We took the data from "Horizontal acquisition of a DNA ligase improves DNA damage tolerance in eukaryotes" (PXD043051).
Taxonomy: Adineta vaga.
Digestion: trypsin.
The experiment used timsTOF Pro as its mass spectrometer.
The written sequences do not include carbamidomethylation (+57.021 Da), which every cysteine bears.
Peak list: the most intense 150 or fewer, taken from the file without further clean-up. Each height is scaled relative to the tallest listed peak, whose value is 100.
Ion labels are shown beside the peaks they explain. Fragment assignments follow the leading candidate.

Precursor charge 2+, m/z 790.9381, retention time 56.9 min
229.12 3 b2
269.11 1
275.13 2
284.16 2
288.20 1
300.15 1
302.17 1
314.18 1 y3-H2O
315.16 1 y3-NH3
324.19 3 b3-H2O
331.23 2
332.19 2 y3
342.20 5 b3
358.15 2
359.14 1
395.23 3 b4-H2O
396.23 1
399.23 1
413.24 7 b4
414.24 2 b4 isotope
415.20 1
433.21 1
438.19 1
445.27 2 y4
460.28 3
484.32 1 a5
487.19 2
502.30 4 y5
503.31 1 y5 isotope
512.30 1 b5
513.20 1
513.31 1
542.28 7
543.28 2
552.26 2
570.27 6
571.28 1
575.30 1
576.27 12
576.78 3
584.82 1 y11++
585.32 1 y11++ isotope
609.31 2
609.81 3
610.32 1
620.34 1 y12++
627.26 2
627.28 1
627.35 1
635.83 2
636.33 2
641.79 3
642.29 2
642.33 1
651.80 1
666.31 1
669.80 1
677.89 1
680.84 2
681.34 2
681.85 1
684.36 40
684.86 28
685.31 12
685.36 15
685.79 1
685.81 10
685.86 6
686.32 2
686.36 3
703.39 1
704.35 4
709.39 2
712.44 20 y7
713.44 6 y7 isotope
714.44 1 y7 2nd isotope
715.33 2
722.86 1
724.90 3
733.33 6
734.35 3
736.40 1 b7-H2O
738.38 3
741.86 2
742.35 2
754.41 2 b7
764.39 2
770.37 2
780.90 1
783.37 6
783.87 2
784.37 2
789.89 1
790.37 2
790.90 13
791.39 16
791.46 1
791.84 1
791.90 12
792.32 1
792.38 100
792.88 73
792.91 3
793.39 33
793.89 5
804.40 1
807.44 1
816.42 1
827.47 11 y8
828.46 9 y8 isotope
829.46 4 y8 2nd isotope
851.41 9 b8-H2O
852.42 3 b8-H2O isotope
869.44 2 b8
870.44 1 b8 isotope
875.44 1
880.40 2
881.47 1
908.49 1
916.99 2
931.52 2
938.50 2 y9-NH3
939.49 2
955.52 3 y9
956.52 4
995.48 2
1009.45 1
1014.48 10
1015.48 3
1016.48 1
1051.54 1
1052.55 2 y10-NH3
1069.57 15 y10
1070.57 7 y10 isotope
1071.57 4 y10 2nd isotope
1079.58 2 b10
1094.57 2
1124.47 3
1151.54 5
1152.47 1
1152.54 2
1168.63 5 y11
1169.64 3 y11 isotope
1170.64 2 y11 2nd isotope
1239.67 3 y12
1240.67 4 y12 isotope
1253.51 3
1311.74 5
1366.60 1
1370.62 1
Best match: EVIAVNQDPLGIQGK (prob. 95%)
PTMs: none
Elemental formula: C69H117N19O23
Theoretical neutral mass: 1579.8570 Da
Explained intensity: 22%
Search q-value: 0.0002
Observed mass: 1579.862 Da
Peptide ends: one end was not made by the enzyme
Order not fixed by the main ion series: E1-V2, P9-L10, Q13-K15